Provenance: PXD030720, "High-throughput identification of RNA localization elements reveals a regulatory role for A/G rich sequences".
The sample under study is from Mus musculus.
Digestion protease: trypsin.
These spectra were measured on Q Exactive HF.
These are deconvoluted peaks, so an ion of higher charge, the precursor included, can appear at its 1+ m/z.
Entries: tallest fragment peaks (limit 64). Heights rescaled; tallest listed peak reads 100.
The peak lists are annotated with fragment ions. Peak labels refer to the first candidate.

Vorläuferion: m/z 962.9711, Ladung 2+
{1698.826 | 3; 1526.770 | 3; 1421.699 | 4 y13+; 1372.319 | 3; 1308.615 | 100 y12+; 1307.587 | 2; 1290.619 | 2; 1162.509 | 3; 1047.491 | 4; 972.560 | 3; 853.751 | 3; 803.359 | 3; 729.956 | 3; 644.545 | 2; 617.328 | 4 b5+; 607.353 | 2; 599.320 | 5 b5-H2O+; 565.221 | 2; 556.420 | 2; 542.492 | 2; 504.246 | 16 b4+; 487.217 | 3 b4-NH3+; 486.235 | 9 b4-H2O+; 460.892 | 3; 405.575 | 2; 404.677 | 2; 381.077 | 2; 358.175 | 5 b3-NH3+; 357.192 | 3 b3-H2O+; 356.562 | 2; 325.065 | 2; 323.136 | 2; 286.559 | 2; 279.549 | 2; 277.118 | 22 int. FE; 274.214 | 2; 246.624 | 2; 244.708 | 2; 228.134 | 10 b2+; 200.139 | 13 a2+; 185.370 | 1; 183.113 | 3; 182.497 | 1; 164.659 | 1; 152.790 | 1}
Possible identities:
1) QVFEIPSGEGFLDMIDK - about even, 60%
Observed mass: 1923.928 Da